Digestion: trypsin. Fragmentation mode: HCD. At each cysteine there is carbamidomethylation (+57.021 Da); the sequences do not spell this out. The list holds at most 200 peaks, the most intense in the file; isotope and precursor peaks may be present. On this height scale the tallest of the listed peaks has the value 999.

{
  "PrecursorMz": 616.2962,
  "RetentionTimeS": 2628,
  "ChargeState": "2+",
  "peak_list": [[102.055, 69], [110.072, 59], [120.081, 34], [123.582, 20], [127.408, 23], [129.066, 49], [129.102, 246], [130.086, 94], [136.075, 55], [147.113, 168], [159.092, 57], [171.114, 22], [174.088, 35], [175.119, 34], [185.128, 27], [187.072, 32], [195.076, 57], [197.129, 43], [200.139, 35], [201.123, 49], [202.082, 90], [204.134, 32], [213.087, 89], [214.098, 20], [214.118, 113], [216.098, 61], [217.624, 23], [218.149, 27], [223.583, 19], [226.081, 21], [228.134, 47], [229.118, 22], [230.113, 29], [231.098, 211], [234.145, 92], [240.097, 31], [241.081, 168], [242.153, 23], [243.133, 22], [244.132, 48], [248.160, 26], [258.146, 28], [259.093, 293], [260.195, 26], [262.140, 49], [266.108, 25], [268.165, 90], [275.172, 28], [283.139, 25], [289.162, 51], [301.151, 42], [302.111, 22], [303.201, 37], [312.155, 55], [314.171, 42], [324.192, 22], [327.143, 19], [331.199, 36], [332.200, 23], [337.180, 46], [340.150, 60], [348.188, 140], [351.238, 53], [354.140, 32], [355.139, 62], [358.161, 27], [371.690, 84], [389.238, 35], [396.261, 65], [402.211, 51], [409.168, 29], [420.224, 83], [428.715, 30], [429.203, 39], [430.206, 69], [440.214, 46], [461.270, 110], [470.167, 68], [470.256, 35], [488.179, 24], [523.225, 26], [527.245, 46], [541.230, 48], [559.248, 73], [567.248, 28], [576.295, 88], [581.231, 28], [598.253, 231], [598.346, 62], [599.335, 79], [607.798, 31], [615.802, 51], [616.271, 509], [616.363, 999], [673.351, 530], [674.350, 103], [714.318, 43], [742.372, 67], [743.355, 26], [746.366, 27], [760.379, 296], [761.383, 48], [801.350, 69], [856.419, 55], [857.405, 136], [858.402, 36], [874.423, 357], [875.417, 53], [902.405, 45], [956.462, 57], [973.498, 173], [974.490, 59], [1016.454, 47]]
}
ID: EEVNSPDLNSK
How sure: very high
Theoretical neutral mass: 1230.5728 Da | Error: +4.1 ppm | Explained intensity: 50% | Bonds covered: 9 of 10 | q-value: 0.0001 | Observed mass: 1230.578 Da
Ions assigned:
| m/z | ion |
|---|---|
| 147.113 | y1 |
| 234.145 | y2 |
| 348.188 | y3 |
| 461.270 | y4 |
| 576.295 | y5 |
| 673.351 | y6 |
| 337.180 | y6^2 |
| 760.379 | y7 |
| 874.423 | y8 |
| 973.498 | y9 |
| 259.093 | b2 |
| 358.161 | b3 |
| 129.102 | y1-H2O |
| 130.086 | y1-NH3 |
| 742.372 | y7-H2O |
| 743.355 | y7-NH3 |
| 371.690 | y7-H2O^2 |
| 856.419 | y8-H2O |
| 857.405 | y8-NH3 |
| 428.715 | y8-H2O^2 |
| 429.203 | y8-NH3^2 |
| 956.462 | y9-NH3 |
| 241.081 | b2-H2O |
| 340.150 | b3-H2O |
| 541.230 | b5-H2O |
| 102.055 | a1 |
| 231.098 | a2 |
| 174.088 | NS-CO internal |
| 200.139 | LN-CO internal |
| 201.123 | EV-CO internal |
| 202.082 | NS internal |
| 213.087 | PD internal |
| 214.118 | VN internal |
| 228.134 | LN internal |
| 229.118 | EV internal |
| 283.139 | VNS-H2O internal |
| 301.151 | VNS internal |
| 440.214 | PDLN internal |
| 527.245 | PDLNS internal |
| 674.350 | y6 M+1 |
| 761.383 | y7 M+1 |
| 858.402 | y8-NH3 M+1 |
Probable second peptide in the scan: TNNTSFYDNR/2 at m/z 616.27, with y1 175.119, b2 216.098, y2 289.162, y4 567.248, y5 714.318, y6 801.350, y7 902.405